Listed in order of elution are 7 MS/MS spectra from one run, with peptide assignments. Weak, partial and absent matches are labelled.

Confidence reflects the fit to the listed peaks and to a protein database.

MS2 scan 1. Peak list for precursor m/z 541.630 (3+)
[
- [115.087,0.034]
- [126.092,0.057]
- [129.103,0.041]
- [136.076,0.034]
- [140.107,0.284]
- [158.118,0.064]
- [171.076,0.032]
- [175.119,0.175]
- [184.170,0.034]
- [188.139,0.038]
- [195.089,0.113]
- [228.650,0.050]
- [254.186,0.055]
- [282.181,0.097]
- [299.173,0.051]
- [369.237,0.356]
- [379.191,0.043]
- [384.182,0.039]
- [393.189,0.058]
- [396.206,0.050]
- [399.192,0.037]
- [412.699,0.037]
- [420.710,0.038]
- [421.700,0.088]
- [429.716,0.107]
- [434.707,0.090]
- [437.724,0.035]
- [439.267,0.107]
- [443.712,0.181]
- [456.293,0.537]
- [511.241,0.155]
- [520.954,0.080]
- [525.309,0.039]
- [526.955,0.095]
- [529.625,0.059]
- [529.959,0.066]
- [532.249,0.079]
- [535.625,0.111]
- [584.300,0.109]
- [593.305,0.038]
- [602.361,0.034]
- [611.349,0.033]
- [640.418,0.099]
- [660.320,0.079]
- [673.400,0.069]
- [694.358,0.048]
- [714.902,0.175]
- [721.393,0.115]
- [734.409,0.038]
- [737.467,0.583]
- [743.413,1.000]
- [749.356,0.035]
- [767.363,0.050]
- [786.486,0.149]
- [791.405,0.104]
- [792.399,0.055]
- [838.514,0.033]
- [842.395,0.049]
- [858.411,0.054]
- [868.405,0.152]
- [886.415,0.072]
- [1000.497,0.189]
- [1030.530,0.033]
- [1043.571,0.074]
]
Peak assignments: 175.119 is y1+ +R, 456.293 is y3+ +PK[Propionyl], 228.650 is y3++, 640.418 is y4+ +K[Propionyl], 737.467 is y5+ +P, 369.237 is y5++, 838.514 is y6+ +T, 714.902 is y11++, 743.413 is y12++ +G, 195.089 is b2+ +HG, 393.189 is b7++, 886.415 is b8+ +T, 443.712 is b8++, 584.300 is b10++ +PK[Propionyl], 439.267 is y3-NH3+, 734.409 is y12-H2O++, 767.363 is b7-H2O+, 384.182 is b7-H2O++, 868.405 is b8-H2O+, 434.707 is b8-H2O++, 535.625 is precursor-H2O+++, 254.186 is internal PK[Propionyl]-CO, 282.181 is internal PK[Propionyl]
First choice: HGFREGTTPK[Propionyl]PK[Propionyl]R
Probability: 0.90
Modifications: propionylation on K10 and propionylation on K12 | From protein: Large ribosomal subunit protein eL37 (RPL37, P61927) | Residues: 76-88 | Taxon: Homo sapiens | Neutral mass: 1621.868 Da

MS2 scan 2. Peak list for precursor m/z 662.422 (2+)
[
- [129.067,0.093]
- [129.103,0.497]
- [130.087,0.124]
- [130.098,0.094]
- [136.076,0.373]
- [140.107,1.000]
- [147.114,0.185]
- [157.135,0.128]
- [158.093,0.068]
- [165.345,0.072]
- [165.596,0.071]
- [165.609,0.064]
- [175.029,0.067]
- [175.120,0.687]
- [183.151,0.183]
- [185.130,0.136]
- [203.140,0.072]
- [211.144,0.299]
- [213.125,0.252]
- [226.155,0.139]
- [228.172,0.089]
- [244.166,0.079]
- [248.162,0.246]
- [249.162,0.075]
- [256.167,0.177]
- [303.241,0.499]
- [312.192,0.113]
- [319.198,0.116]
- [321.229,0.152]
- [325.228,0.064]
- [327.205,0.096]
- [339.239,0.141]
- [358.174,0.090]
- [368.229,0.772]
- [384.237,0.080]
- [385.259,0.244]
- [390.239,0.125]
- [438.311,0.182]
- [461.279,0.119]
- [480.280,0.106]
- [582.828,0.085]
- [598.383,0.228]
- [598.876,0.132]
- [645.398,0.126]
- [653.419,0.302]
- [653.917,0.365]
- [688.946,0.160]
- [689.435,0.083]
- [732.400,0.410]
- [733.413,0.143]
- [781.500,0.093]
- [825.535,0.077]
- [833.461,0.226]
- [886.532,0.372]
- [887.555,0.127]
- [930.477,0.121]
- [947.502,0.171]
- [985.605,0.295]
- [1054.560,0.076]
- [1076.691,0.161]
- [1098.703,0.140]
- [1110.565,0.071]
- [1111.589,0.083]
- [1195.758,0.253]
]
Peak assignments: 147.114 is y1+ +K, 248.162 is y2+ +T, 319.198 is y3+ +A, 390.239 is y4+ +A, 461.279 is y5+ +A, 645.398 is y6+ +K[Propionyl], 886.532 is y8+ +GK[Propionyl], 985.605 is y9+ +V, 1098.703 is y10+ +L, 1195.758 is y11+ +P, 598.383 is y11++, 226.155 is b2+ +KP, 339.239 is b3+ +L, 438.311 is b4+ +V, 1076.691 is b10+, 129.103 is y1-H2O+, 130.087 is y1-NH3+, 321.229 is b3-H2O+, 653.419 is precursor-H2O++, 653.917 is precursor-NH3++, 327.205 is internal K[Propionyl]AA
First choice: KPLVGK[Propionyl]K[Propionyl]AAATK
Probability: 0.90
Modifications: propionylation on K6 and propionylation on K7 | From protein: Large ribosomal subunit protein uL4 (RPL4, P36578) | Residues: 394-405 | Taxon: Homo sapiens | Neutral mass: 1322.829 Da

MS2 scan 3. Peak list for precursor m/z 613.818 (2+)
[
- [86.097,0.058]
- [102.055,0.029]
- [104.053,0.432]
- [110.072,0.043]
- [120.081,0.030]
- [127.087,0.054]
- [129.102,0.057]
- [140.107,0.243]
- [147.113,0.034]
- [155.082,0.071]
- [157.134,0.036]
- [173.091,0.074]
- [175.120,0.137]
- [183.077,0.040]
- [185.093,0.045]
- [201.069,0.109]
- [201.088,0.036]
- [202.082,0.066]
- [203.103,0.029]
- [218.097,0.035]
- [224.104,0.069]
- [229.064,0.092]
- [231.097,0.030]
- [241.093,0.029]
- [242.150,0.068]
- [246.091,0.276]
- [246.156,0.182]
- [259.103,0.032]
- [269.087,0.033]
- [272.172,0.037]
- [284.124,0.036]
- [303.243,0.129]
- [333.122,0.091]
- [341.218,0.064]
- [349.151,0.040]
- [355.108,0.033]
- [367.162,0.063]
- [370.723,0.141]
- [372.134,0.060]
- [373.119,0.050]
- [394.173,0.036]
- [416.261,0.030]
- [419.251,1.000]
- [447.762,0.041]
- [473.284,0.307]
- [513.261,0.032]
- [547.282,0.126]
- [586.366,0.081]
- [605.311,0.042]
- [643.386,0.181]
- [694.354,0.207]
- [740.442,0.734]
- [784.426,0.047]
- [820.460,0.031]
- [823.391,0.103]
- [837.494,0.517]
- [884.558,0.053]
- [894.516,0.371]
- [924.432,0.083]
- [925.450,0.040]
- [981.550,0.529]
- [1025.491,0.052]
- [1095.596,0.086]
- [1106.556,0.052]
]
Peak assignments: 175.120 is y1+ +R, 416.261 is y3+ +GK[Propionyl], 473.284 is y4+ +G, 586.366 is y5+ +L, 643.386 is y6+ +G, 740.442 is y7+ +P, 370.723 is y7++, 837.494 is y8+ +P, 419.251 is y8++, 894.516 is y9+ +G, 447.762 is y9++, 981.550 is y10+ +S, 1095.596 is y11+ +N, 246.091 is b2+ +MN, 333.122 is b3+ +S, 820.460 is y8-NH3+, 229.064 is b2-NH3+, 372.134 is b4-H2O+, 373.119 is b4-NH3+, 218.097 is a2+, 605.311 is precursor-NH3++, 127.087 is internal GP-CO, 155.082 is internal GP, 202.082 is internal NS, 241.093 is internal NSG-H2O, 242.150 is internal GK[Propionyl], 259.103 is internal NSG, 86.097 is immonium L/I, 104.053 is immonium M
First choice: MNSGPPGLGGK[Propionyl]R
Probability: 0.90
Modifications: propionylation on K11 | From protein: Ribosome biogenesis regulatory protein homolog (RRS1, Q15050) | Residues: 342-353 | Taxon: Homo sapiens | Neutral mass: 1225.621 Da

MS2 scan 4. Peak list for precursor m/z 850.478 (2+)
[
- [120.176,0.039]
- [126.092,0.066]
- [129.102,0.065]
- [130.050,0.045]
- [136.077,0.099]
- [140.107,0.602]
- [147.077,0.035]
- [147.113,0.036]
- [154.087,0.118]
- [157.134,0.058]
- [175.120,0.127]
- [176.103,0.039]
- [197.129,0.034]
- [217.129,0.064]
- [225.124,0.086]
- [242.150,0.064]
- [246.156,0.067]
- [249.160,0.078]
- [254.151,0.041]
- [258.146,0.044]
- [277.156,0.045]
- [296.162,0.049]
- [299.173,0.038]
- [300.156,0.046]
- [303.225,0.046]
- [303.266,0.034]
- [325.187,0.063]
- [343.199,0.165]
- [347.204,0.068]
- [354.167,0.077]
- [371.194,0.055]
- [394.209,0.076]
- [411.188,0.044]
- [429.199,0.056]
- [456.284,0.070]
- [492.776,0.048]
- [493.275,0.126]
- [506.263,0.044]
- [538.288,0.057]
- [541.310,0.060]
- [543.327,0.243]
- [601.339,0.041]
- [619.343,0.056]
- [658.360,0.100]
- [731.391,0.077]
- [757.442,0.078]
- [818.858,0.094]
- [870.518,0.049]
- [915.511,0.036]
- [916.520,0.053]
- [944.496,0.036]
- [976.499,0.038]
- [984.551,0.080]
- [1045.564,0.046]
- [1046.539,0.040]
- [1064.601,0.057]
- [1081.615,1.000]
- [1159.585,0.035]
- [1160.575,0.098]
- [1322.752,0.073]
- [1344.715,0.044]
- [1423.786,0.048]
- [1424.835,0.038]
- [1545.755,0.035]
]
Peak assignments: 175.120 is y1+ +R, 246.156 is y2+ +A, 658.360 is y6+, 757.442 is y7+ +V, 870.518 is y8+ +L, 984.551 is y9+ +N, 492.776 is y9++, 1081.615 is y10+ +P, 541.310 is y10++, 1322.752 is y12+ +GK[Propionyl], 1423.786 is y13+ +T, 277.156 is b2+ +LY, 619.343 is b5+ +TGK[Propionyl], 1064.601 is y10-NH3+, 601.339 is b5-H2O+, 249.160 is a2+, 299.173 is internal GLQ, 325.187 is internal PNL, 343.199 is internal TGK[Propionyl], 506.263 is internal YTGK[Propionyl], 136.077 is immonium Y
First choice: LYTGK[Propionyl]PNLVNGLQAR
Probability: 0.90
Modifications: propionylation on K5 | From protein: Ergosterol biosynthetic protein 28 homolog (ERG28, Q9UKR5) | Residues: 37-51 | Taxon: Homo sapiens | Neutral mass: 1698.941 Da

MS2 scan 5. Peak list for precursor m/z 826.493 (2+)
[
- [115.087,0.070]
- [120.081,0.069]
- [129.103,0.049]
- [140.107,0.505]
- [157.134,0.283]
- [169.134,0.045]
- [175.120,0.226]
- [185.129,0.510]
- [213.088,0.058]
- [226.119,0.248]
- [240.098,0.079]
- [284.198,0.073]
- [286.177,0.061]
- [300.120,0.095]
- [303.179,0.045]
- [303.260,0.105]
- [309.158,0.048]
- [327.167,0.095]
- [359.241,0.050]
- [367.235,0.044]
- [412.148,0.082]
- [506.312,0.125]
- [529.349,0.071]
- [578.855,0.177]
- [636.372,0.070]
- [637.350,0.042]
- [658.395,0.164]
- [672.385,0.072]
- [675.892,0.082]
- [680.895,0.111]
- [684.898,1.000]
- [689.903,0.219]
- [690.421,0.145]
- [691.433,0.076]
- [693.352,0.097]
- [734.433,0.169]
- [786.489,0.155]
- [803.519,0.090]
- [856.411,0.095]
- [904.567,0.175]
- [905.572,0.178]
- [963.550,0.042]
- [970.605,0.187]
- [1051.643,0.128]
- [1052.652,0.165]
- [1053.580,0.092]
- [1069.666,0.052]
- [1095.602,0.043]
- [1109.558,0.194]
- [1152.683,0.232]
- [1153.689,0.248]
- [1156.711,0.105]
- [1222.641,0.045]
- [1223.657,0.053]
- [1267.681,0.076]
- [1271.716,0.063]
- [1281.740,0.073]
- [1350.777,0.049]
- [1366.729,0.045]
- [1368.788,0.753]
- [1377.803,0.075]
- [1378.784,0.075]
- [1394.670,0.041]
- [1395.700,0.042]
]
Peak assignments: 175.120 is y1+ +R, 303.179 is y2+ +Q, 529.349 is y4+ +LL, 658.395 is y5+ +E, 786.489 is y6+ +K, 970.605 is y7+ +K[Propionyl], 1069.666 is y8+ +V, 1156.711 is y9+ +S, 578.855 is y9++, 636.372 is y10++ +D, 1368.788 is y11+ +P, 684.898 is y11++, 734.433 is y12++ +V, 185.129 is b2+ +AL, 284.198 is b3+ +V, 1052.652 is y8-NH3+, 1350.777 is y11-H2O+, 675.892 is y11-H2O++, 157.134 is a2+, 213.088 is internal PD, 300.120 is internal PDS
First choice: ALVPDSVK[Propionyl]KELLQR
Probability: 0.90
Modifications: propionylation on K8 | From protein: Transcription and mRNA export factor ENY2 (ENY2, Q9NPA8) | Residues: 77-90 | Taxon: Homo sapiens | Neutral mass: 1650.971 Da

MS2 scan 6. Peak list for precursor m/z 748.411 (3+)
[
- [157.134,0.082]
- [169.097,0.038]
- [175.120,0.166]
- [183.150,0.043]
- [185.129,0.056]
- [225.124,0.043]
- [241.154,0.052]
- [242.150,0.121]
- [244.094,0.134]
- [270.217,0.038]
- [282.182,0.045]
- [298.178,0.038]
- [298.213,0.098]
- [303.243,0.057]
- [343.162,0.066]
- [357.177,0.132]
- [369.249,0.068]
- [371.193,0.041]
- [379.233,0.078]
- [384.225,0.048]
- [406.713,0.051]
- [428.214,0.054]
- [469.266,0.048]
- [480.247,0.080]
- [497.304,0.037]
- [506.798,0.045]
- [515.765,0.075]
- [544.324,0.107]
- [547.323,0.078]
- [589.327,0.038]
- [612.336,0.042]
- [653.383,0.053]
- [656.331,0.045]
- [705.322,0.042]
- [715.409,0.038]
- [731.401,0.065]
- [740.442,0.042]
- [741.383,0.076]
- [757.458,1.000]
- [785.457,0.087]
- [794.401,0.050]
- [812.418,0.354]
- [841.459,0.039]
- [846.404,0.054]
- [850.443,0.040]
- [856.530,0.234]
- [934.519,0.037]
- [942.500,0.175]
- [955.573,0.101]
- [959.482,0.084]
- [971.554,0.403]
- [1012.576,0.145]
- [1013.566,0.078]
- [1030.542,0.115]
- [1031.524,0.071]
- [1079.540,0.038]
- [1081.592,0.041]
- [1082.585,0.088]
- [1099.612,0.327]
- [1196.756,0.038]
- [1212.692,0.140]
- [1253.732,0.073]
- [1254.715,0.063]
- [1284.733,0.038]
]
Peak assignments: 175.120 is y1+ +R, 547.323 is y5+, 757.458 is y7+ +PL, 379.233 is y7++, 856.530 is y8+ +V, 971.554 is y9+ +D, 1099.612 is y10+ +Q, 1212.692 is y11+ +L, 298.213 is b2+ +IK[Propionyl], 369.249 is b3+ +A, 185.129 is b3++, 497.304 is b4+ +Q, 612.336 is b5+ +D, 741.383 is b6+ +E, 371.193 is b6++, 812.418 is b7+ +A, 406.713 is b7++, 959.482 is b8+ +F, 480.247 is b8++, 515.765 is b9++ +A, 1081.592 is y10-H2O+, 1082.585 is y10-NH3+, 794.401 is b7-H2O+, 270.217 is a2+, 242.150 is internal LQ, 244.094 is internal QD, 298.178 is internal PLS, 343.162 is internal QDV, 357.177 is internal LQD, 384.225 is internal K[Propionyl]AQ, 428.214 is internal ALQD
First choice: IK[Propionyl]AQDEAFALQDVPLSSVVR picked at isotope +1
Probability: 0.90
Modifications: propionylation on K2 | From protein: Large ribosomal subunit protein uL11m (MRPL11, Q9Y3B7) | Residues: 123-142 | Taxon: Homo sapiens | Neutral mass: 2242.211 Da (M+1 peak)

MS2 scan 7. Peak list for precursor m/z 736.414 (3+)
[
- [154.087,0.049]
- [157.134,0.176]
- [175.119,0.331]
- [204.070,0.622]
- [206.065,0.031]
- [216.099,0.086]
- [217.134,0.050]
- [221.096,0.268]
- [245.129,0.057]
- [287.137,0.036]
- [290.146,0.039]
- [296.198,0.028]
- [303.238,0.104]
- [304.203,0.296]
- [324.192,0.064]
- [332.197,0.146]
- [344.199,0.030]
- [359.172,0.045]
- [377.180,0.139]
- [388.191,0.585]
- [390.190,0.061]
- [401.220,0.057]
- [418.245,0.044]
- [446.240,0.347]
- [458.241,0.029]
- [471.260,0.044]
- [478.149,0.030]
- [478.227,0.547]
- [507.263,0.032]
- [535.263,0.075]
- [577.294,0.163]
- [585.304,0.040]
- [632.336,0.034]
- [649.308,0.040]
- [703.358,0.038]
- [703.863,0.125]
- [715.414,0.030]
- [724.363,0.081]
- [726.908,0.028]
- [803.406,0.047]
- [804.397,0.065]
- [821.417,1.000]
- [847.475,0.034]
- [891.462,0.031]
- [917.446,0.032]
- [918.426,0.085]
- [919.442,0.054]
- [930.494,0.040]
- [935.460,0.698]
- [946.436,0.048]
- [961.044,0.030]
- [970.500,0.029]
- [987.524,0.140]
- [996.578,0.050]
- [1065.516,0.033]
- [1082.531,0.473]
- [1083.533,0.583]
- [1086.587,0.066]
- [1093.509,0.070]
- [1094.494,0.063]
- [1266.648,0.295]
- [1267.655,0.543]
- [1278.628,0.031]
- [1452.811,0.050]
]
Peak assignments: 175.119 is y1+ +R, 632.336 is y6+, 930.494 is y8+ +NK[Propionyl], 987.524 is y9+ +G, 1086.587 is y10+ +V, 1452.811 is y14+, 726.908 is y14++, 216.099 is b2+ +SQ, 287.137 is b3+ +A, 970.500 is y9-NH3+, 891.462 is b10-NH3+
First choice: SQAPGISLPGVLVGNK[Propionyl]TDLAGR picked at isotope +1
Probability: 0.40
Alternative assignments: something else (prob. 0.60)
Neutral mass: 2206.220 Da (M+1 peak)

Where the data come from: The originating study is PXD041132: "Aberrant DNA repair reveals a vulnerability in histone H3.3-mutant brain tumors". The material is from Homo sapiens. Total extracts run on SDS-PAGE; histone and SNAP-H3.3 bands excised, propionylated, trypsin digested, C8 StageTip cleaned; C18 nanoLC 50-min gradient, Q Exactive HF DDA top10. Sample details: strain: U2OS; material: cells (histone gel bands from total extract). Peptides were generated by digestion with trypsin. Tandem mass spectra were obtained on Q Exactive HF by means of HCD fragmentation.